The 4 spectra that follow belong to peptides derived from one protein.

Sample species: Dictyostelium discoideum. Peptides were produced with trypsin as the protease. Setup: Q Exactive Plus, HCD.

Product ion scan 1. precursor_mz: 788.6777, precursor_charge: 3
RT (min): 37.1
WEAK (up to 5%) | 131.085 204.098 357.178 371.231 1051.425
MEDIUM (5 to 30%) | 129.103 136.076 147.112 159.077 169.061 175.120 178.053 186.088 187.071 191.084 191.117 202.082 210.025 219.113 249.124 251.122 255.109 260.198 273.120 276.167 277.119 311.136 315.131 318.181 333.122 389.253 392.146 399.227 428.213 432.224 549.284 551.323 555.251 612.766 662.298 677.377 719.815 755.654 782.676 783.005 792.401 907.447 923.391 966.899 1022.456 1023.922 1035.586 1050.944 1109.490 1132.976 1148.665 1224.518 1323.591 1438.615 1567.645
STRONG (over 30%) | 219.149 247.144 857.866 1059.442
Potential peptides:
- VFANSMFEDVDSDDDKC(+57.02)ITR [secure, 99%]
Fragment assignments: y1 (175.120), int. AN (186.088), int. FA-28 (191.117), int. NS (202.082), int. FA (219.113), a2 (219.149), b2 (247.144), int. FE-28 (249.124), int. ANS-18 (255.109), int. ANS (273.120), y2 (276.167), int. FE (277.119), b3 (318.181), int. NSM (333.122), y3 (389.253), int. FED (392.146), b4 (432.224), y4 (549.284), y9^2 (555.251), y10^2 (612.766), y11^2 (662.298), y5 (677.377), y12^2 (719.815), y19^3 (755.654), precursor-18^3 (782.676), precursor-17^3 (783.005), y6 (792.401), y14^2 (857.866), y15^2 (923.391), y16^2 (966.899), y8 (1022.456), y17^2 (1023.922), y18^2 (1059.442), y9 (1109.490), y19^2 (1132.976), y10 (1224.518), y11 (1323.591), y12 (1438.615), y13 (1567.645)

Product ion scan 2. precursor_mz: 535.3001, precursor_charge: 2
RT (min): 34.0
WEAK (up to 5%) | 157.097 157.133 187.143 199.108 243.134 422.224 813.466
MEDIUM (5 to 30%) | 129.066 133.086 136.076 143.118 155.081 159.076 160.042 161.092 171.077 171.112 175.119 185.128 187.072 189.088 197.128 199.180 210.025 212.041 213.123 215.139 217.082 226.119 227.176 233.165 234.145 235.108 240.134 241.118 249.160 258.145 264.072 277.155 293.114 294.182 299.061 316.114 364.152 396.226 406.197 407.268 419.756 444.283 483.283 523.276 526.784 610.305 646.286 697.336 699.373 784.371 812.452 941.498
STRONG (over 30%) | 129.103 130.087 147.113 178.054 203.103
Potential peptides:
- KELYELFK [secure, 99%]
Fragment assignments: y1-18 (129.103), y1-17 (130.087), Imm-Y (136.076), y1 (147.113), b2-18 (240.134), b2-17 (241.118), b2 (258.145), y2-17 (277.155), y2 (294.182), int. ELY (406.197), y3 (407.268), precursor-17^2 (526.784), y5 (699.373), y6 (812.452), y7 (941.498)

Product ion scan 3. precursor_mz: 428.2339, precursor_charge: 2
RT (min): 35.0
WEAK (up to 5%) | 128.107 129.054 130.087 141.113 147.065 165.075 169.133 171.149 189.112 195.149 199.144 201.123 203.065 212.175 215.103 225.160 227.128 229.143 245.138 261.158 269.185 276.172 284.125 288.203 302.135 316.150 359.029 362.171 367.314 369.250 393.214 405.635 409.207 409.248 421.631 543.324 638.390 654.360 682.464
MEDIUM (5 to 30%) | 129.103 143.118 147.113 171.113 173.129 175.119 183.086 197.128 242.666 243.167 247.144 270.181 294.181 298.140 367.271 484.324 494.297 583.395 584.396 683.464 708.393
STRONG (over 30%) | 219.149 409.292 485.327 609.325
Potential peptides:
- FVDSIFK [secure, 98%]
Fragment assignments: y1-18 (129.103), y1-17 (130.087), y1 (147.113), a2 (219.149), b2 (247.144), y2-18 (276.172), int. VDS-18 (284.125), y2 (294.181), int. DSI-18 (298.140), int. VDS (302.135), int. DSI (316.150), b3 (362.171), y4 (494.297), y5 (609.325), y6 (708.393)

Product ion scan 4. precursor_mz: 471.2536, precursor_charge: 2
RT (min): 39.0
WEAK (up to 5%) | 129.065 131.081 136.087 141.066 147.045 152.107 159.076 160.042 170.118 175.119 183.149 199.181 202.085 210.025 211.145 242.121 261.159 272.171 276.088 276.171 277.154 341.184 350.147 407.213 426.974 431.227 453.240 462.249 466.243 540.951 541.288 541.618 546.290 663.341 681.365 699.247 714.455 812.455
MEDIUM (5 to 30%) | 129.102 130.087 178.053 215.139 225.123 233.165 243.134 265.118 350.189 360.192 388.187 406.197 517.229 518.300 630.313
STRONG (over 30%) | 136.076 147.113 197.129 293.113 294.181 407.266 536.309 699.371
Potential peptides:
- ELYELFK [secure, 99%]
Fragment assignments: y1-18 (129.102), y1-17 (130.087), Imm-Y (136.076), y1 (147.113), a2 (215.139), b2-18 (225.123), int. LF-28 (233.165), b2 (243.134), int. LF (261.159), int. YE-28 (265.118), y2-18 (276.171), y2-17 (277.154), int. YE (293.113), y2 (294.181), y5-18^2 (341.184), y5^2 (350.189), b3-18 (388.187), b3 (406.197), y3 (407.266), precursor-18^2 (462.249), b4-18 (517.229), y4-18 (518.300), y4 (536.309), b5-18 (630.313), y5-18 (681.365), y5 (699.371), y6 (812.455)

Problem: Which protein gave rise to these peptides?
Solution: Calcium-binding protein 4a (cbpD1, Q54RF4).

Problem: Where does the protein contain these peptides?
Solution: KELYELFK (33-40), ELYELFK (34-40), FVDSIFK (90-96), VFANSMFEDVDSDDDKCITR (126-145).

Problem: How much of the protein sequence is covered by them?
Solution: Sequence coverage: 35/162 residues, 22%.